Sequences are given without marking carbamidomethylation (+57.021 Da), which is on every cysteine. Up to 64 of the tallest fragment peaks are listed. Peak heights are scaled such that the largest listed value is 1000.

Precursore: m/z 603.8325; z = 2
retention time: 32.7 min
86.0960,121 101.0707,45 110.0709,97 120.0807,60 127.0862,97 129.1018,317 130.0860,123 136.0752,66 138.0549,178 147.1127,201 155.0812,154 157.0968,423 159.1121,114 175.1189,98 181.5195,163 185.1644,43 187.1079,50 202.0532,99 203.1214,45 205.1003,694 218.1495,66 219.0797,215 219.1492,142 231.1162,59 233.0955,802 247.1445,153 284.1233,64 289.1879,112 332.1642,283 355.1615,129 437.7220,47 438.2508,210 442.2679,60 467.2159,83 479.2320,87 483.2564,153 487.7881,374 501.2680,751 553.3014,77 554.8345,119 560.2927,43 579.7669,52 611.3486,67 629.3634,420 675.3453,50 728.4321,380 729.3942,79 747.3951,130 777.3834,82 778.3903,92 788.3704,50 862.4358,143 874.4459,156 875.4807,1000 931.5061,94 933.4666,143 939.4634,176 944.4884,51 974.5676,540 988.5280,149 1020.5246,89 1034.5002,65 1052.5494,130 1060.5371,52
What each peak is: 147.1127 -> y(1) +K, 218.1495 -> y(2) +A, 289.1879 -> y(3) +A, 501.2680 -> y(5) +PD, 629.3634 -> y(6) +K, 728.4321 -> y(7) +V, 438.2508 -> y(8)^2+ +F, 974.5676 -> y(9) +V, 487.7881 -> y(9)^2+, 553.3014 -> y(10)^2+ +M, 233.0955 -> b(2) +TM, 332.1642 -> b(3) +V, 479.2320 -> b(4) +F, 1060.5371 -> b(10), 129.1018 -> y(1)-H2O, 130.0860 -> y(1)-NH3, 483.2564 -> y(5)-H2O, 611.3486 -> y(6)-H2O, 560.2927 -> b(5)-H2O, 205.1003 -> a(2), 203.1214 -> MV-CO internal, 219.1492 -> VF-CO internal, 231.1162 -> MV internal, 247.1445 -> VF internal, 284.1233 -> PDA internal, 355.1615 -> PDAA internal, 120.0807 -> F immonium
Peptide candidates: {"TMVFVKPDAAK": 0.99}
Modified residues: none | Theoretical neutral mass: 1205.6478 Da | Precursor error: +2.2 ppm | Intensity explained: 56% | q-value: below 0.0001 | Precursor neutral mass: 1205.650 Da

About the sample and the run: The material is from Toxoplasma gondii ME49. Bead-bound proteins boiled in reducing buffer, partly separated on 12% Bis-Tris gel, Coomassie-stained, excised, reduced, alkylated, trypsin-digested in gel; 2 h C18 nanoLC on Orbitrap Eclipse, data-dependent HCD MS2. The proteins were cleaved with trypsin. Run on Orbitrap Eclipse.